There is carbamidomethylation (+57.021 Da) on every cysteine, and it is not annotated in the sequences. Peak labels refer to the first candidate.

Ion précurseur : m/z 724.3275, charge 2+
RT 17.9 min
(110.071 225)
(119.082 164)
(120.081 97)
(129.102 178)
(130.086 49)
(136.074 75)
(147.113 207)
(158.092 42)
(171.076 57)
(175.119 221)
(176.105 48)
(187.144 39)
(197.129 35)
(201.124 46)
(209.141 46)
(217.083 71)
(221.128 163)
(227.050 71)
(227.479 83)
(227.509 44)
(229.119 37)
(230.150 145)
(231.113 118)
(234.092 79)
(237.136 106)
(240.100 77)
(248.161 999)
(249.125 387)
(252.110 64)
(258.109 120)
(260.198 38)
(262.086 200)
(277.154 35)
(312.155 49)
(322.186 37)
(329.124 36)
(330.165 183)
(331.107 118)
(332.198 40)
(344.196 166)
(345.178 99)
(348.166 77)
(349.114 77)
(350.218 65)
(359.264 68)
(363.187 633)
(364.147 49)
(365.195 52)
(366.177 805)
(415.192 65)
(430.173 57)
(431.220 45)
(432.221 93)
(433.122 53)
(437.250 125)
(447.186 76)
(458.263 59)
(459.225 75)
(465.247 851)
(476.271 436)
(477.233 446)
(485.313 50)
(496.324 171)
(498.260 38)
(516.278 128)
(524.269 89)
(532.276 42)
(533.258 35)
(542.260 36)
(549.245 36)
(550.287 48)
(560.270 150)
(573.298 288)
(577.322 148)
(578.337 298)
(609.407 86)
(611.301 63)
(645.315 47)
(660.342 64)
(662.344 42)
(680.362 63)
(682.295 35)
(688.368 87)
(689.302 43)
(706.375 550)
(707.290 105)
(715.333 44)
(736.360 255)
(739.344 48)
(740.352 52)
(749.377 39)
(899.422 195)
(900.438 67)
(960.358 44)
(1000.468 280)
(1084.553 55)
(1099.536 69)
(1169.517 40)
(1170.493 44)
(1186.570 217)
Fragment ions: 147.113 y1 +K, 332.198 y3 +GQ, 516.278 y5 +PS, 573.298 y6 +G, 736.360 y7 +Y, 899.422 y8 +Y, 1000.468 y9 +T, 1099.536 y10 +V, 1186.570 y11 +S, 262.086 b2 +TC, 349.114 b3 +S, 129.102 y1-H2O, 130.086 y1-NH3, 498.260 y5-H2O, 331.107 b3-H2O, 430.173 b4-H2O, 234.092 a2, 715.333 precursor-H2O^2+, 136.074 immonium Y
Proposed peptide: TCSVTYYGPSGQK - 99%
Modified residues: only the fixed ones
Calculated mass: 1446.6449 Da
Matched intensity: 19%
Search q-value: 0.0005
Termini: one end was not made by the enzyme
Residues the ladder does not order: T1-C2, P9-S10, G11-Q12

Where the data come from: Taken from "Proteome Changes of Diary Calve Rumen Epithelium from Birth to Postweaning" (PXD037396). Source species: Bos taurus. The protease here was trypsin. The measurements used Q Exactive HF as the mass spectrometer and HCD for fragmentation.